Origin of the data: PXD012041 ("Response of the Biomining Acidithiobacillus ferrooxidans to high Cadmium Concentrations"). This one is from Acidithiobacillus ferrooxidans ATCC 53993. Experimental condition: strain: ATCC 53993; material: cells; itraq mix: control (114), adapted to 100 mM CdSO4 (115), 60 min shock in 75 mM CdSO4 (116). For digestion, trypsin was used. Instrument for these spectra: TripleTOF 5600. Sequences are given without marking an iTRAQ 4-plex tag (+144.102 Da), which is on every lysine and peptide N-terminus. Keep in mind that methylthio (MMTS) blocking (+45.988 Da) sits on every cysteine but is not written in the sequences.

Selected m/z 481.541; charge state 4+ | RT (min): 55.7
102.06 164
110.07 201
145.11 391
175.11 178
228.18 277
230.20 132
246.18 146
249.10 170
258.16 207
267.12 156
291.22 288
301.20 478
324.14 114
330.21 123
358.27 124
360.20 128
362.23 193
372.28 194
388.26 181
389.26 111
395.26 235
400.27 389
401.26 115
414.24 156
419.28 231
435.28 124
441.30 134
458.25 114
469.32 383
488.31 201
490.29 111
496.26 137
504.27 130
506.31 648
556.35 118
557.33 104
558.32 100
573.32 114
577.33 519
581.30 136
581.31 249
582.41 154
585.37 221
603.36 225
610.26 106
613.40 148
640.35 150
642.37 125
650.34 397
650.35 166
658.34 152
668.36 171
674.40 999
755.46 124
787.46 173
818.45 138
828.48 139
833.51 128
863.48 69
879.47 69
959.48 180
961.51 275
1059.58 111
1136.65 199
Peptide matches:
  LHEGSPVKIPASGKA, high, 99%
Mods: only the fixed ones
Monoisotopic mass: 1922.1315 Da
Cleavages seen: 7 of 14
Source protein: Efflux RND transporter periplasmic adaptor subunit (DN052_00080, A0A2W1K4W2)
Position in protein: 349-363
Protein's organism: Acidithiobacillus ferrooxidans
Order taken from the database: L1-H2, E3-G4, S5-K8, G13-A15
Fragment ions:
102.06 164 ?
110.07 201 H immonium
145.11 391 whole tag
175.11 178 ?
228.18 277 ?
230.20 132 a1
246.18 146 ?
249.10 170 ?
258.16 207 ?
267.12 156 ?
291.22 288 ?
301.20 478 ?
324.14 114 ?
330.21 123 ?
358.27 124 ?
360.20 128 ?
362.23 193 ?
372.28 194 ?
388.26 181 ?
389.26 111 ?
395.26 235 b2
400.27 389 ?
401.26 115 y3-H2O
414.24 156 ?
419.28 231 y3
435.28 124 ?
441.30 134 ?
458.25 114 ?
469.32 383 ?
488.31 201 ?
490.29 111 ?
496.26 137 ?
504.27 130 ?
506.31 648 y4
556.35 118 ?
557.33 104 ?
558.32 100 ?
573.32 114 ?
577.33 519 y5
581.30 136 ?
581.31 249 b4
582.41 154 internal PVKI
585.37 221 ?
603.36 225 ?
610.26 106 ?
613.40 148 ?
640.35 150 ?
642.37 125 ?
650.34 397 b5-H2O
650.35 166 ?
658.34 152 ?
668.36 171 ?
674.40 999 y6
755.46 124 ?
787.46 173 ?
818.45 138 ?
828.48 139 ?
833.51 128 ?
863.48 69 ?
879.47 69 ?
959.48 180 ?
961.51 275 ?
1059.58 111 ?
1136.65 199 b8